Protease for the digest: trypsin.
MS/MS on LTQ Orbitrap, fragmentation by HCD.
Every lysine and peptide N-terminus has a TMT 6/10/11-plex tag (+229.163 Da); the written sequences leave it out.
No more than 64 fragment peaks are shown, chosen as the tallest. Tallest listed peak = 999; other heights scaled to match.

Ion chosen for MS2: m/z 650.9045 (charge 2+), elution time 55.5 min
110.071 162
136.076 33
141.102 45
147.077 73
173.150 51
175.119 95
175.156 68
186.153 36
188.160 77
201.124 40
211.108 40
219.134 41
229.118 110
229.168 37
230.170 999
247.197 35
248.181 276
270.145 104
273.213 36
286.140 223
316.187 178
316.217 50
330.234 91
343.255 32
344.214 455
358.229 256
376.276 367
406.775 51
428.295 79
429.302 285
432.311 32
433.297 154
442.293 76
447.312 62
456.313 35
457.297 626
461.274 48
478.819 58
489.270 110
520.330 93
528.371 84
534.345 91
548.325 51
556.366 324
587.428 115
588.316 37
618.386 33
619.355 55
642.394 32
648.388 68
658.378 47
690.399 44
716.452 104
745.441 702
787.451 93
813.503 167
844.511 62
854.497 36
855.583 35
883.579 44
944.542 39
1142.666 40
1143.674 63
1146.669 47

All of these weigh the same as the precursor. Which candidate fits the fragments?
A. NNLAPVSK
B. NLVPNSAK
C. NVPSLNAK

NLVPNSAK, choice B.

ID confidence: very high
Fragment assignments: {"376.276": "y1", "447.312": "y2", "534.345": "y3", "648.388": "y4", "745.441": "y5", "844.511": "y6", "344.214": "b1", "457.297": "b2", "556.366": "b3", "854.497": "b6", "316.187": "y4-17(2+)", "316.217": "a1", "429.302": "a2", "528.371": "a3", "642.394": "p-17(2+)", "230.170": "whole tag"}